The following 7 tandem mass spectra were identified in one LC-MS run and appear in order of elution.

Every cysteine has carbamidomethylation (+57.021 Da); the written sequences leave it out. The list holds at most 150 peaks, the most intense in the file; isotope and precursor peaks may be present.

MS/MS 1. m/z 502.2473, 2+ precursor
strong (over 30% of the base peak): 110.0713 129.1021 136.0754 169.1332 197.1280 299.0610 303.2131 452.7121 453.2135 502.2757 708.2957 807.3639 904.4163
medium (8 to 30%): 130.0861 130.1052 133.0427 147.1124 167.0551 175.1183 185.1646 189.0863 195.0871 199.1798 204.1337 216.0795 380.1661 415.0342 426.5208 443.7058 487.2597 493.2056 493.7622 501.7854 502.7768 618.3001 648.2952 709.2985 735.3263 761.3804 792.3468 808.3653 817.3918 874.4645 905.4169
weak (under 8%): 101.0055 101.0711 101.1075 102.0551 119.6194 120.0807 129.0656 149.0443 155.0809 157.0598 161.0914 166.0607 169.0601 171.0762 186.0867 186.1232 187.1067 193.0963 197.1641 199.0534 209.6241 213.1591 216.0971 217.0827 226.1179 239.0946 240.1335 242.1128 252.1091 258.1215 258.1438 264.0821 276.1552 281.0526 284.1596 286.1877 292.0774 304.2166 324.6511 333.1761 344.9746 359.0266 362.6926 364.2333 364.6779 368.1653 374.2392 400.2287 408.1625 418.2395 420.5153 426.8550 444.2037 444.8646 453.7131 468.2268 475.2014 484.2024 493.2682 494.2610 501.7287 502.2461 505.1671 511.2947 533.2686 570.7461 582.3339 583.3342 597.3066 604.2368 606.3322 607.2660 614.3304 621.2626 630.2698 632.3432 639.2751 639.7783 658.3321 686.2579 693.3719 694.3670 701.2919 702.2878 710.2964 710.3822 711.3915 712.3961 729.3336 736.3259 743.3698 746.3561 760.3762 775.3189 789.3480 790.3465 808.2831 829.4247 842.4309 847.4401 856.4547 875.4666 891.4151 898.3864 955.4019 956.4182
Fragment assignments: 147.1124 is y1 +K | 204.1337 is y2 +G | 333.1761 is y3 +E | 493.2056 is y4 +C | 621.2626 is y5 +Q | 708.2957 is y6 +S | 807.3639 is y7 +V | 904.4163 is y8 +P | 452.7121 is y8 2+ | 197.1280 is b2 +VP | 129.1021 is y1-H2O | 130.0861 is y1-NH3 | 186.1232 is y2-H2O | 187.1067 is y2-NH3 | 604.2368 is y5-NH3 | 789.3480 is y7-H2O | 443.7058 is y8-H2O 2+ | 169.1332 is a2 | 502.2461 is prec 2+ | 284.1596 is int PVS | 505.1671 is int SQCE | 701.2919 is int PVSQCE | 101.0711 is imm Q | 101.1075 is imm K | 102.0551 is imm E | 133.0427 is imm C(cam) | 130.1052 is y1-H2O M+1 | 444.2037 is y8-H2O 2+ M+1 | 453.2135 is y8 2+ M+1 | 453.7131 is y8 2+ M+2 | 709.2985 is y6 M+1 | 710.2964 is y6 M+2 | 808.3653 is y7 M+1 | 905.4169 is y8 M+1
Suggested sequence: VPVSQCEGK (99%)
Modified residues: only the fixed ones
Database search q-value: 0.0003

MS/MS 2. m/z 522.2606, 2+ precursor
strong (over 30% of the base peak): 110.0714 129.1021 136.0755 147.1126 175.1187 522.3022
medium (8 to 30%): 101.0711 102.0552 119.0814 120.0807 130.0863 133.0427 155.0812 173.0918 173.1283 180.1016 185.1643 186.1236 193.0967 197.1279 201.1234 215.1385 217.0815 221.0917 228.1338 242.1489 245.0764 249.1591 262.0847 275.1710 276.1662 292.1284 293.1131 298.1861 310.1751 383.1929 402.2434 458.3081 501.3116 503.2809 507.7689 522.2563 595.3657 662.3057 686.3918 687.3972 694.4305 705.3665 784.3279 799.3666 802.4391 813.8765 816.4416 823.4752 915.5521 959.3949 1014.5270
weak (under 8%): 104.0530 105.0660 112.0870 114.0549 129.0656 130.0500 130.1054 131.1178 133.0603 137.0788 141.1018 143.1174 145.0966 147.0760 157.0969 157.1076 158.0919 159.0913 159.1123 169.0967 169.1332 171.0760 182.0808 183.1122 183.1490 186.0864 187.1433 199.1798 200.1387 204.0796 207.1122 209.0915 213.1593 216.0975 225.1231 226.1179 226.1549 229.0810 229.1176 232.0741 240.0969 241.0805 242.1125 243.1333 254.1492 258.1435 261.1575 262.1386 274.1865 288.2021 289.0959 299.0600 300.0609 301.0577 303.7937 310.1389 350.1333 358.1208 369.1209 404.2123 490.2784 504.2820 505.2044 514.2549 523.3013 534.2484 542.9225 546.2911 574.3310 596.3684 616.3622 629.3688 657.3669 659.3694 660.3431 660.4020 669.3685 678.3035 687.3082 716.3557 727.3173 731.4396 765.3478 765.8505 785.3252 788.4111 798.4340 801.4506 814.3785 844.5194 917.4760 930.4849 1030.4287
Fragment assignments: 175.1187 is y1 +R | 274.1865 is y2 +V | 402.2434 is y3 +Q | 501.3116 is y4 +V | 629.3688 is y5 +Q | 686.3918 is y6 +G | 114.0549 is b1 +[Acetyl]-A | 229.0810 is b2 +D | 358.1208 is b3 +E | 157.1076 is y1-H2O | 158.0919 is y1-NH3 | 669.3685 is y6-NH3 | 522.2563 is prec 2+ | 101.0711 is imm Q | 102.0552 is imm E | 112.0870 is imm R-NH3 | 687.3972 is y6 M+1
Suggested sequence: [Acetyl]-ADEGQVQVR (90%)
Modified residues: acetylation on the N-terminus
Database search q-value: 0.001

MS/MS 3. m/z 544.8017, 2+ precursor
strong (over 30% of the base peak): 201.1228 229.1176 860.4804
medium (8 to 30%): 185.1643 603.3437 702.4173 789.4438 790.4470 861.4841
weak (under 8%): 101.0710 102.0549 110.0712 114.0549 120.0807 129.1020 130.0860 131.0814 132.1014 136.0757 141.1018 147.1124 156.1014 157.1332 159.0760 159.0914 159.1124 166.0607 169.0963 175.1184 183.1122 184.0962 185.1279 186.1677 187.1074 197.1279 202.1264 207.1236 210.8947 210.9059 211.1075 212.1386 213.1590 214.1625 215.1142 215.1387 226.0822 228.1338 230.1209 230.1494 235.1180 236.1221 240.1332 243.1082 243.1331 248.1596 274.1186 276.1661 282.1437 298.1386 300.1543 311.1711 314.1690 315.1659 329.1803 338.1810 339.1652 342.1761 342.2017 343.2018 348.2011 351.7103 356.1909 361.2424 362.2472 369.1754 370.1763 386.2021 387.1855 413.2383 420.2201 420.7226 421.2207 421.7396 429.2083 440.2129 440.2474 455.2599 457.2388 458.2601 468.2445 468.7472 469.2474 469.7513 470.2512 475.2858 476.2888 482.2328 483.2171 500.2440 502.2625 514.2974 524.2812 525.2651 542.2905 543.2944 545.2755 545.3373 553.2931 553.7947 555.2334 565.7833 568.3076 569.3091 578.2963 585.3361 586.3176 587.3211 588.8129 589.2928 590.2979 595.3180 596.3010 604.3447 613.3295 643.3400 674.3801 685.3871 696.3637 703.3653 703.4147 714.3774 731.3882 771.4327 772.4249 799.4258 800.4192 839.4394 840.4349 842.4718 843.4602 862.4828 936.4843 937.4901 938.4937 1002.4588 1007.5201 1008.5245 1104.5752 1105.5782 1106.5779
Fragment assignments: 147.1124 is y1 +K | 248.1596 is y2 +T | 361.2424 is y3 +L | 475.2858 is y4 +N | 603.3437 is y5 +Q | 702.4173 is y6 +V | 351.7103 is y6 2+ | 789.4438 is y7 +S | 860.4804 is y8 +A | 229.1176 is b2 +DL | 300.1543 is b3 +A | 387.1855 is b4 +S | 129.1020 is y1-H2O | 130.0860 is y1-NH3 | 230.1494 is y2-H2O | 458.2601 is y4-NH3 | 585.3361 is y5-H2O | 586.3176 is y5-NH3 | 685.3871 is y6-NH3 | 771.4327 is y7-H2O | 772.4249 is y7-NH3 | 842.4718 is y8-H2O | 843.4602 is y8-NH3 | 421.7396 is y8-H2O 2+ | 211.1075 is b2-H2O | 282.1437 is b3-H2O | 369.1754 is b4-H2O | 468.2445 is b5-H2O | 596.3010 is b6-H2O | 201.1228 is a2 | 131.0814 is int AS-CO | 157.1332 is int LA-CO | 159.0760 is int AS | 159.1124 is int SV-CO | 169.0963 is int SV-H2O | 185.1279 is int LA | 187.1074 is int SV | 197.1279 is int LT-H2O | 215.1142 is int QN-CO | 215.1387 is int LT | 228.1338 is int VQ | 243.1082 is int QN | 311.1711 is int NLT-H2O | 315.1659 is int SVQ | 329.1803 is int NLT | 342.1761 is int VQN | 356.1909 is int QNL | 386.2021 is int ASVQ | 429.2083 is int SVQN | 455.2599 is int VQNL | 457.2388 is int QNLT | 101.0710 is imm Q | 202.1264 is a2 M+1 | 230.1209 is b2 M+1 | 362.2472 is y3 M+1 | 370.1763 is b4-H2O M+1 | 476.2888 is y4 M+1 | 587.3211 is y5-NH3 M+1 | 604.3447 is y5 M+1 | 703.4147 is y6 M+1 | 790.4470 is y7 M+1 | 861.4841 is y8 M+1 | 862.4828 is y8 M+2
Suggested sequence: DLASVQNLTK (99%)
Modified residues: none
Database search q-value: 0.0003
Likely co-fragmented peptide: IVEIAPAPHISPETR/3 at m/z 543.97, with 175.1184 is y1 | 213.1590 is b2 | 276.1661 is y2 | 342.2017 is b3 | 502.2625 is y4 | 589.2928 is y5 | 839.4394 is y7 | 936.4843 is y8 | 1007.5201 is y9 | 1104.5752 is y10

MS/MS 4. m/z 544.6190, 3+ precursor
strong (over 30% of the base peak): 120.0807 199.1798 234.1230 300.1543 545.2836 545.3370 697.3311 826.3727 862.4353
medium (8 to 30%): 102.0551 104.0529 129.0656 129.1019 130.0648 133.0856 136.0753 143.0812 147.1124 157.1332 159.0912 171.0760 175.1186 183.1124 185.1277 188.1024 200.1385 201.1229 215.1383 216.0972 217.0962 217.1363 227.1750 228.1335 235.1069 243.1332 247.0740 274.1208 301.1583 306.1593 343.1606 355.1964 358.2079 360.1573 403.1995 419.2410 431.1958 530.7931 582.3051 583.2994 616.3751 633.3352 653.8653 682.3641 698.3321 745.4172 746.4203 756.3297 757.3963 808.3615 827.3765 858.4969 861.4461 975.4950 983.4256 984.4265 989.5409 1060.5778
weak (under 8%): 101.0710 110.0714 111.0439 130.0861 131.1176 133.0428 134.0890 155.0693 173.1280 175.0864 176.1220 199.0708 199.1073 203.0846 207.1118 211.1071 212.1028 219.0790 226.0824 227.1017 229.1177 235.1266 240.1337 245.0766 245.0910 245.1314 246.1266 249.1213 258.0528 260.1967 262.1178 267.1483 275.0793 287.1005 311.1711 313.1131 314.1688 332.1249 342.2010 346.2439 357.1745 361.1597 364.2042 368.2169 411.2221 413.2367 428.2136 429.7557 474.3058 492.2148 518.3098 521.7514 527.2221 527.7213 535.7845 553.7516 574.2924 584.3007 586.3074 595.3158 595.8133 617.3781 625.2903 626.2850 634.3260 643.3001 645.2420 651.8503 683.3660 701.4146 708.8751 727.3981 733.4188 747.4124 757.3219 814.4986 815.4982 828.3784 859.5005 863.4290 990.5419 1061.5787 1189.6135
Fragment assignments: 147.1124 is y1 +K | 346.2439 is y3 +KA | 474.3058 is y4 +Q | 616.3751 is y6 +AA | 745.4172 is y7 +E | 858.4969 is y8 +L | 429.7557 is y8 2+ | 989.5409 is y9 +M | 1060.5778 is y10 +A | 530.7931 is y10 2+ | 1189.6135 is y11 +E | 595.3158 is y11 2+ | 651.8503 is y12 2+ +L | 708.8751 is y13 2+ +N | 216.0972 is b2 +NT | 643.3001 is b6 | 129.1019 is y1-H2O | 130.0861 is y1-NH3 | 200.1385 is y2-H2O | 201.1229 is y2-NH3 | 364.2042 is y7-H2O 2+ | 586.3074 is y11-H2O 2+ | 199.0708 is b2-NH3 | 313.1131 is b3-NH3 | 625.2903 is b6-H2O | 756.3297 is b7-H2O | 757.3219 is b7-NH3 | 188.1024 is a2 | 101.0710 is imm Q | 102.0551 is imm E | 104.0529 is imm M | 595.8133 is y11 2+ M+1 | 617.3781 is y6 M+1 | 746.4203 is y7 M+1 | 859.5005 is y8 M+1 | 990.5419 is y9 M+1 | 1061.5787 is y10 M+1
Suggested sequence: NTNLEAMLEAAQKAK (99%)
Modified residues: none
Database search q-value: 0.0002

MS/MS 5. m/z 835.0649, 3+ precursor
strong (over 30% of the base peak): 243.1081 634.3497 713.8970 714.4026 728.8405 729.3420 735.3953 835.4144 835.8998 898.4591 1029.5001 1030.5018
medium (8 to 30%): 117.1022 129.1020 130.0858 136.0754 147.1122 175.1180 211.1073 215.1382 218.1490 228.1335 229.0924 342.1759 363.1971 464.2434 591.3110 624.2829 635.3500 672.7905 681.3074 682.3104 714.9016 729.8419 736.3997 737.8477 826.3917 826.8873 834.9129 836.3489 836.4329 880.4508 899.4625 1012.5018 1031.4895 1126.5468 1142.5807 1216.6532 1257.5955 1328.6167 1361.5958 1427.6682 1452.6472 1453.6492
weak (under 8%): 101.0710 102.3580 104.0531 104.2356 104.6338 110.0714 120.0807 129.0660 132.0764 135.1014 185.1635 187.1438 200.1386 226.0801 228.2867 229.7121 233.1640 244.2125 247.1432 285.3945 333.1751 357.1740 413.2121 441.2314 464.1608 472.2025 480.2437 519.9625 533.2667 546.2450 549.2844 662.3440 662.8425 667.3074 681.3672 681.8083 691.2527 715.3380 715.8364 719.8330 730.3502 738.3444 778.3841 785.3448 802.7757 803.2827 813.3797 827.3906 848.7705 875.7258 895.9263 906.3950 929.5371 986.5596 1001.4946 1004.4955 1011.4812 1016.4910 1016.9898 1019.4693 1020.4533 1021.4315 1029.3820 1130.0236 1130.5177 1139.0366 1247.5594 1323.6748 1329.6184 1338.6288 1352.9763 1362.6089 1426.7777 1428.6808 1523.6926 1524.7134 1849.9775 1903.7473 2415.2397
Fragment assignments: 175.1180 is y1 +R | 363.1971 is y3 +TS | 464.2434 is y4 +T | 634.3497 is y6 +GL | 735.3953 is y7 +T | 898.4591 is y8 +Y | 1029.5001 is y9 +M | 1142.5807 is y10 +I | 1016.4910 is y18 2+ | 228.1335 is b2 +VQ | 357.1740 is b3 +E | 472.2025 is b4 +D | 906.3950 is b8 | 1019.4693 is b9 +L | 1247.5594 is b11 +NN | 624.2829 is b11 2+ | 1361.5958 is b12 +N | 681.3074 is b12 2+ | 737.8477 is b13 2+ +I | 880.4508 is y8-H2O | 1011.4812 is y9-H2O | 1130.0236 is y20-NH3 2+ | 211.1073 is b2-NH3 | 672.7905 is b12-NH3 2+ | 728.8405 is b13-H2O 2+ | 200.1386 is a2 | 187.1438 is int LT-CO | 215.1382 is int LT | 229.0924 is int NN | 342.1759 is int LNN | 413.2121 is int ALNN | 101.0710 is imm Q | 104.0531 is imm M | 110.0714 is imm H | 136.0754 is imm Y | 635.3500 is y6 M+1 | 681.8083 is b12 2+ M+1 | 682.3104 is b12 2+ M+2 | 729.3420 is b13-H2O 2+ M+1 | 729.8419 is b13-H2O 2+ M+2 | 730.3502 is b13-H2O 2+ M+3 | 736.3997 is y7 M+1 | 738.3444 is b13 2+ M+1 | 899.4625 is y8 M+1 | 1016.9898 is y18 2+ M+1 | 1030.5018 is y9 M+1 | 1130.5177 is y20-NH3 2+ M+1 | 1362.6089 is b12 M+1
Suggested sequence: VQEDPEHALNNNIMYTGLTTSR (99%)
Modified residues: none
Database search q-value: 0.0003

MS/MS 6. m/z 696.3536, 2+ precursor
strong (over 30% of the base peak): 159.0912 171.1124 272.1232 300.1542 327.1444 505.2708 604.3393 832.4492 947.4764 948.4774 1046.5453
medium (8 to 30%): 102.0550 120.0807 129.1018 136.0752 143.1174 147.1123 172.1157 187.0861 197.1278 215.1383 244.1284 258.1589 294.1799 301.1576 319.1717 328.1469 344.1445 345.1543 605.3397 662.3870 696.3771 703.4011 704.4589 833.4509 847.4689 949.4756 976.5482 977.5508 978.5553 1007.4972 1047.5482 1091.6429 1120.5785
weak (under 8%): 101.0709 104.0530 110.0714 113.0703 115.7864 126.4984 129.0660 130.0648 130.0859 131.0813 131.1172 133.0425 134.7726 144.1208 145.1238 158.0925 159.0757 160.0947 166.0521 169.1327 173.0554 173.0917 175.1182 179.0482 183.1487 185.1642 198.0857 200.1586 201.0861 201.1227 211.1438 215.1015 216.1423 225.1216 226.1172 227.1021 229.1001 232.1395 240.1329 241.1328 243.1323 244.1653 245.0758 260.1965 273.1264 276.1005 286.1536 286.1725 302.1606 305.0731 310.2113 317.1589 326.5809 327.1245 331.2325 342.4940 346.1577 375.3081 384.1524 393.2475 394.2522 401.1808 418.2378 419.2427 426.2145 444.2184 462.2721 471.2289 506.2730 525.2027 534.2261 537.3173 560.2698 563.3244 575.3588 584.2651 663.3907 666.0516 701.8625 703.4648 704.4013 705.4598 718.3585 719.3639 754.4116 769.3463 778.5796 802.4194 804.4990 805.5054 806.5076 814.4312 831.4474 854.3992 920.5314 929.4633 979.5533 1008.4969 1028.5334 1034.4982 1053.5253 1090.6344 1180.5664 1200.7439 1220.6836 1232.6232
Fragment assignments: 147.1123 is y1 +K | 260.1965 is y2 +L | 331.2325 is y3 +A | 462.2721 is y4 +M | 575.3588 is y5 +L | 662.3870 is y6 +S | 847.4689 is y8 +GQ | 1007.4972 is y9 +C | 1120.5785 is y10 +L | 173.0554 is b2 +DG | 272.1232 is b3 +V | 129.1018 is y1-H2O | 130.0859 is y1-NH3 | 244.1284 is a3 | 101.0709 is imm Q | 104.0530 is imm M | 133.0425 is imm C(cam) | 273.1264 is b3 M+1 | 663.3907 is y6 M+1 | 1008.4969 is y9 M+1
Suggested sequence: DGVLCGQSLMALK (90%)
Modified residues: only the fixed ones
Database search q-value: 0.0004
Likely co-fragmented peptide: GTWVDEVVSVSGR/2 at m/z 695.85, with 159.0757 is b2 | 175.1182 is y1 | 232.1395 is y2 | 319.1717 is y3 | 345.1543 is b3 | 418.2378 is y4 | 505.2708 is y5 | 604.3393 is y6 | 832.4492 is y8 | 947.4764 is y9 | 1046.5453 is y10 | 1232.6232 is y11

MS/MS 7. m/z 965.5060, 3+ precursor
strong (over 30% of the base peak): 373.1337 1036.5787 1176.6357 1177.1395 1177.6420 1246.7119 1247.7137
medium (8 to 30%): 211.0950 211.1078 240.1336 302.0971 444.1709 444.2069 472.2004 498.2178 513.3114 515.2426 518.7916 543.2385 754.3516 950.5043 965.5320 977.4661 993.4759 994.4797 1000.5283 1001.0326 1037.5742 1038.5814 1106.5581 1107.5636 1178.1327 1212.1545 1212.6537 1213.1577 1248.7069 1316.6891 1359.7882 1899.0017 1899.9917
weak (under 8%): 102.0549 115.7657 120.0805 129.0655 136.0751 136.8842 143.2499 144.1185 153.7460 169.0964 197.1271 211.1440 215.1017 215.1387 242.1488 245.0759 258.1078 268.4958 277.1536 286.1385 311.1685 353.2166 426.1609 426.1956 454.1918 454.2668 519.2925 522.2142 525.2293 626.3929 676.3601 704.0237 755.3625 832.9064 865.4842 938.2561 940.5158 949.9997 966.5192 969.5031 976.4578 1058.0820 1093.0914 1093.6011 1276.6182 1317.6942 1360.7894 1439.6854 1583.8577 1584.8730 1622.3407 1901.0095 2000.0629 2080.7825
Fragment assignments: 513.3114 is y5 | 626.3929 is y6 +L | 1036.5787 is y10 | 518.7916 is y10 2+ | 1246.7119 is y12 +PL | 1359.7882 is y13 +I | 1899.0017 is y18 | 949.9997 is y18 2+ | 2000.0629 is y19 +T | 1000.5283 is y19 2+ | 1176.6357 is y23 2+ | 1212.1545 is y24 2+ +A | 129.0655 is b2 +AG | 258.1078 is b3 +E | 373.1337 is b4 +D | 472.2004 is b5 +V | 543.2385 is b6 +A | 454.1918 is b5-H2O | 525.2293 is b6-H2O | 444.2069 is a5 | 515.2426 is a6 | 169.0964 is int AP | 197.1271 is int IT-H2O | 211.1440 is int IP | 215.1017 is int DV | 215.1387 is int IT | 240.1336 is int APA | 242.1488 is int LAG | 245.0759 is int ED | 286.1385 is int DVA | 302.0971 is int GED | 311.1685 is int APAA | 353.2166 is int PAAI | 454.2668 is int PAAIT | 102.0549 is imm E | 519.2925 is y10 2+ M+1 | 950.5043 is y18 2+ M+1 | 1001.0326 is y19 2+ M+1 | 1037.5742 is y10 M+1 | 1038.5814 is y10 M+2 | 1177.1395 is y23 2+ M+1 | 1177.6420 is y23 2+ M+2 | 1212.6537 is y24 2+ M+1 | 1213.1577 is y24 2+ M+2 | 1247.7137 is y12 M+1 | 1248.7069 is y12 M+2 | 1360.7894 is y13 M+1 | 1899.9917 is y18 M+1 | 1901.0095 is y18 M+2
Suggested sequence: AGEDVAPAAITPSMSHIPLPPSELPLAGR (90%)
Modified residues: none
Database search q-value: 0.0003

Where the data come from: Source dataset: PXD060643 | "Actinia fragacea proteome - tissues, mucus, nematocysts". Source species: Actinia fragacea. Recorded for this sample: material: nematocysts; extract: SDT buffer protein extract, trypsin digest. The sample was digested using trypsin. Source instrument: Q Exactive HF.